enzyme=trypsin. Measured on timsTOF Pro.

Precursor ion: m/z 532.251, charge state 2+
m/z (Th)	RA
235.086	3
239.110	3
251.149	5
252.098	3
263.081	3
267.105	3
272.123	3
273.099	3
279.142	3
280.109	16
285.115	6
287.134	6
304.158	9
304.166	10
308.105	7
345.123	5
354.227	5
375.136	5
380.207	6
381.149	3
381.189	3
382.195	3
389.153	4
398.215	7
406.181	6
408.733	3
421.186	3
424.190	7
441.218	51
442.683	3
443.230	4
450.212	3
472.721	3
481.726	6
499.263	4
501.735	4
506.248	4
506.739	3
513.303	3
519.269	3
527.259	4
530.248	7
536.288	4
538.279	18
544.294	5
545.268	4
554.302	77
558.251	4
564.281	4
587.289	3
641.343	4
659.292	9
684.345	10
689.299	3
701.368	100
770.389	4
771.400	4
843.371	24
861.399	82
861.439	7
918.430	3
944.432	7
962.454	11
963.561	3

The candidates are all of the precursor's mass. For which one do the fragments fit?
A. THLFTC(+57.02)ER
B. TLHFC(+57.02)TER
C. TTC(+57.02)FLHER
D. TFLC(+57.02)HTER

The answer is C.

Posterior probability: 99%
Fragment assignments: 304.158 -> y2+, 441.218 -> y3+, 554.302 -> y4+, 701.368 -> y5+, 861.399 -> y6+, 962.454 -> y7+, 481.726 -> y7++, 287.134 -> y2-NH3+, 424.190 -> y3-NH3+, 536.288 -> y4-H2O+, 684.345 -> y5-NH3+, 944.432 -> y7-H2O+, 472.721 -> y7-H2O++, 345.123 -> b3-H2O+, 251.149 -> int. LH, 267.105 -> int. HE, 280.109 -> int. C(+57.02)F-CO, 308.105 -> int. C(+57.02)F, 398.215 -> int. FLH, 421.186 -> int. C(+57.02)FL, 527.259 -> int. FLHE